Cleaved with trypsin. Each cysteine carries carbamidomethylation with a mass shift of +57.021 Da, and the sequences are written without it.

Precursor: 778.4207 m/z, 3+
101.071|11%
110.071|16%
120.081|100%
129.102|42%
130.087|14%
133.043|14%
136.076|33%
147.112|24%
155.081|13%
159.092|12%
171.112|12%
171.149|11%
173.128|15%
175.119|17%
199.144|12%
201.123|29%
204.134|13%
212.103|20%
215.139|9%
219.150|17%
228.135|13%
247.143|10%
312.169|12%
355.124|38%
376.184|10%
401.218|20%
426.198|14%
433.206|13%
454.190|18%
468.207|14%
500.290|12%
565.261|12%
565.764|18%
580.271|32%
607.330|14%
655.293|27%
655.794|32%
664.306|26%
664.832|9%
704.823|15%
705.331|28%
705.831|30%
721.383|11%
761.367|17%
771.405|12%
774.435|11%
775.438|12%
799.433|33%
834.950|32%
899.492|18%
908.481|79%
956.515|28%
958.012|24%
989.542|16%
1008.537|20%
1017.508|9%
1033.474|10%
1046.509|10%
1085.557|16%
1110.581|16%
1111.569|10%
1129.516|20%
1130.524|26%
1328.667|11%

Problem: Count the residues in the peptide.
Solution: A total of 22 residues.

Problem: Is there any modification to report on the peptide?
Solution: None.

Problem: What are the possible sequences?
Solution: LGFTVFAGVLDKEGPGAEELRK
Confidence in the match: 0.99

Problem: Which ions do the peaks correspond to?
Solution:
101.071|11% unassigned
110.071|16% unassigned
120.081|100% Imm-F
129.102|42% y1-H2O
130.087|14% y1-NH3
133.043|14% unassigned
136.076|33% unassigned
147.112|24% y1
155.081|13% unassigned
159.092|12% unassigned
171.112|12% b2
171.149|11% unassigned
173.128|15% unassigned
175.119|17% unassigned
199.144|12% unassigned
201.123|29% unassigned
204.134|13% unassigned
212.103|20% int. GPG
215.139|9% unassigned
219.150|17% unassigned
228.135|13% int. AGV
247.143|10% unassigned
312.169|12% unassigned
355.124|38% unassigned
376.184|10% unassigned
401.218|20% b4-H2O
426.198|14% unassigned
433.206|13% unassigned
454.190|18% unassigned
468.207|14% unassigned
500.290|12% b5-H2O
565.261|12% unassigned
565.764|18% unassigned
580.271|32% unassigned
607.330|14% y11(2+)
655.293|27% unassigned
655.794|32% unassigned
664.306|26% unassigned
664.832|9% unassigned
704.823|15% unassigned
705.331|28% unassigned
705.831|30% unassigned
721.383|11% y13(2+)
761.367|17% unassigned
771.405|12% unassigned
774.435|11% unassigned
775.438|12% unassigned
799.433|33% y15(2+)
834.950|32% y16(2+)
899.492|18% y8
908.481|79% y17(2+)
956.515|28% y9
958.012|24% y18(2+)
989.542|16% unassigned
1008.537|20% y19(2+)
1017.508|9% unassigned
1033.474|10% unassigned
1046.509|10% unassigned
1085.557|16% y10
1110.581|16% y21(2+)
1111.569|10% unassigned
1129.516|20% unassigned
1130.524|26% unassigned
1328.667|11% y12

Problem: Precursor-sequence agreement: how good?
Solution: From the calculated m/z, 778.4215, an error of -1.0 ppm follows.

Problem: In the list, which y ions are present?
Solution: y1, y8, y9, y10, y11, y12, y13, y15, y16, y17, y18, y19 and y21.